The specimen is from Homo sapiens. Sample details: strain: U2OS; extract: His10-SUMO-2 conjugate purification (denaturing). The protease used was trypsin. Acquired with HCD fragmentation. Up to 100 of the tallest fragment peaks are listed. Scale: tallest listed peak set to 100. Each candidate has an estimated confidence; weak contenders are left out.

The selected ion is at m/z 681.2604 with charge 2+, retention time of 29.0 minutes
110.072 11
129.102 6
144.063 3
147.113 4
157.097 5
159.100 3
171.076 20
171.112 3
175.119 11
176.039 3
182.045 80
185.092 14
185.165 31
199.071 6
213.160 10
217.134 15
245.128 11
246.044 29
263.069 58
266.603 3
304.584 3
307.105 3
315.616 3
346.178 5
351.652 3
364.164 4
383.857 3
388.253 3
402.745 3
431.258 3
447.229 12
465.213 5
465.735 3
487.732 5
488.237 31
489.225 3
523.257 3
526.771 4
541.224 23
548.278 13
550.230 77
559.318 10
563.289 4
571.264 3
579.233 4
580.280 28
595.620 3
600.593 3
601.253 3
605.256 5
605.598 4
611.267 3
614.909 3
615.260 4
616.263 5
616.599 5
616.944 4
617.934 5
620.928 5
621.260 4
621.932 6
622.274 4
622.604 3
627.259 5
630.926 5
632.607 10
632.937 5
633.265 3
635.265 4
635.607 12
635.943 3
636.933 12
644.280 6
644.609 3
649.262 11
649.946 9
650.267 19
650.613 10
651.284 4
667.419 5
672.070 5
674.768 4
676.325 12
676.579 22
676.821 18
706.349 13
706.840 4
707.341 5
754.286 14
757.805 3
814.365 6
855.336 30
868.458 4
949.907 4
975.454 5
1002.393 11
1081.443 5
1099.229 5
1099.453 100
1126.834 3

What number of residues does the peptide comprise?
11 residues.

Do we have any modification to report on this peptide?
Yes (oxidation on M2, carbamidomethylation on C6 and carbamidomethylation on C9).

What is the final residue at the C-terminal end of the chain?
Lysine, written K.

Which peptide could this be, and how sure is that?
{"DM[+15.9949]PFTC[+57.0215]ETC[+57.0215]GK": 0.99}

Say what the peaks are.
129.102 is y1-H2O; 147.113 is y1; 199.071 is b2-CH4SO; 263.069 is b2; 346.178 is int. PFT; 364.164 is y3; 465.213 is y4; 541.224 is y9-H2O(2+); 550.230 is y9(2+); 649.262 is parent-CH4SO(2+); 754.286 is y6; 855.336 is y7; 1002.393 is y8; 1081.443 is y9-H2O; 1099.453 is y9

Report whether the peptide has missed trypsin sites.
None present.

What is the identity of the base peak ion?
Identity of m/z 1099.453: y9 - the last 9 residues (PFTCETCGK), charge 1+.